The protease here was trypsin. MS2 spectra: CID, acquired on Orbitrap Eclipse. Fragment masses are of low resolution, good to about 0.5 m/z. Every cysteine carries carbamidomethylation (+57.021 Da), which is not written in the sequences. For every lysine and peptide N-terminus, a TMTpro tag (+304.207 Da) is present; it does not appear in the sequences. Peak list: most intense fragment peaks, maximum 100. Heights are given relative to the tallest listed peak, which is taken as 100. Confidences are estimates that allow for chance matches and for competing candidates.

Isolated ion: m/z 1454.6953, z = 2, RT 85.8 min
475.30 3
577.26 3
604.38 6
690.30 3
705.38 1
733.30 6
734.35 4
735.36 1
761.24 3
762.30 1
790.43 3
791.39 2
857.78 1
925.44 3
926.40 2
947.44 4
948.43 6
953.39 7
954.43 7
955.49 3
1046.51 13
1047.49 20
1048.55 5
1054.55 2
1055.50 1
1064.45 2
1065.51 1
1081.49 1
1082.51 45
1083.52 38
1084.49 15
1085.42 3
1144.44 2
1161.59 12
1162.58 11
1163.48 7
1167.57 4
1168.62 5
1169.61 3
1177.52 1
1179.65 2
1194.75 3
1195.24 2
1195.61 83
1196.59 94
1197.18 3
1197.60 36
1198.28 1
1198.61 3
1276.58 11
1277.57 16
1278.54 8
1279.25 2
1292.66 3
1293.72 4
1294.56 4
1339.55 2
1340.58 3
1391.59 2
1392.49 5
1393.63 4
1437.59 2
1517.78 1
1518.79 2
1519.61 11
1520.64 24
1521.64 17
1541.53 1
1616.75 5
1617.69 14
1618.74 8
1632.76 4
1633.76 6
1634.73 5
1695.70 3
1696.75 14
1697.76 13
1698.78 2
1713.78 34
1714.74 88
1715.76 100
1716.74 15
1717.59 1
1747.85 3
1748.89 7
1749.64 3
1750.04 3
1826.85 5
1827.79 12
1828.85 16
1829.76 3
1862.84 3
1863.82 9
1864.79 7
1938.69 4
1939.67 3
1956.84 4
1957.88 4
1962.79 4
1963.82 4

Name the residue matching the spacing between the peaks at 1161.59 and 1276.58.
That is a gap of 114.99, so it matches aspartate (D) (residue mass 115.03).

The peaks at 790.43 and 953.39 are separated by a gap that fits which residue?
For a gap of 162.96, the match is tyrosine (Y), with residue mass 163.06.

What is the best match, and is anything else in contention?
GIEEGYELPPGADDDVWALSDAER 99%

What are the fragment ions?
475.30	b(2)+
577.26	y(5)+
604.38	b(3)+
690.30	y(6)+
733.30	b(4)+
761.24	y(7)+
762.30	y(7)+ isotope
790.43	b(5)+
791.39	b(5)+ isotope
925.44	a(6)+
947.44	y(8)+
953.39	b(6)+
1046.51	y(9)+
1054.55	a(7)+
1064.45	b(7)-H2O+
1065.51	b(7)-H2O+ isotope
1082.51	b(7)+
1083.52	b(7)+ isotope
1161.59	y(10)+
1162.58	y(10)+ isotope
1167.57	a(8)+
1195.61	b(8)+
1276.58	y(11)+
1292.66	b(9)+
1391.59	y(12)+
1517.78	b(12)+
1519.61	y(14)+
1616.75	y(15)+
1632.76	b(13)+
1695.70	y(16)-H2O+
1696.75	y(16)-NH3+
1697.76	y(16)-NH3+ isotope
1713.78	y(16)+
1747.85	b(14)+
1826.85	y(17)+
1862.84	b(15)+

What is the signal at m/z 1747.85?
The peak at m/z 1747.85 is b(14)+: the first 14 residues (GIEEGYELPPGADD), charge 1+.

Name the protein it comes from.
Glutamine synthetase type I (KY5_2234c, A0A291Q6M2), residues 413 to 436.